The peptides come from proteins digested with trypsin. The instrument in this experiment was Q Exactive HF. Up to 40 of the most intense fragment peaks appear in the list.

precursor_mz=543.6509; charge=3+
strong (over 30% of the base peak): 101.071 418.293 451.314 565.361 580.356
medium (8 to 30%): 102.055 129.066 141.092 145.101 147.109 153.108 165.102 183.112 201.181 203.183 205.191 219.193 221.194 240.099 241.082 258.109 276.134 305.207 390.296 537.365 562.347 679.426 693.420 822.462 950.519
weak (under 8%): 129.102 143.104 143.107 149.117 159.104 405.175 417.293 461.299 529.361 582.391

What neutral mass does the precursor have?
Mass (neutral) 1627.931 Da, computed as (m/z − 1.00728) × 3.

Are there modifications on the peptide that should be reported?
Yes. Modification(s): an iTRAQ 8-plex tag on the N-terminus and an iTRAQ 8-plex tag on K8.

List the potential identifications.
(+304.21)-IFQEQVEK(+304.21)
Match probability: 0.99

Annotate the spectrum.
Q immonium 101.07, E immonium 102.06, int QE 258.11, int FQ 276.13, a1 390.30, int FQE 405.18, b1 418.29, y1 451.31, a2 537.37, y2-H2O 562.35, b2 565.36, y2 580.36, y3 679.43, b3 693.42, b4 822.46, b5 950.52

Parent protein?
Nuclear receptor subfamily 2 group F member 2 (NR2F2, A0A8C2PDJ2), residues 294 to 301 (shared; other genes: 2).

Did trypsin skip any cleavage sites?
Missed sites: 0.

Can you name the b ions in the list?
b1, b2, b3, b4 and b5.

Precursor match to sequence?
The m/z calculates to 543.6538, so the error is -5.3 ppm.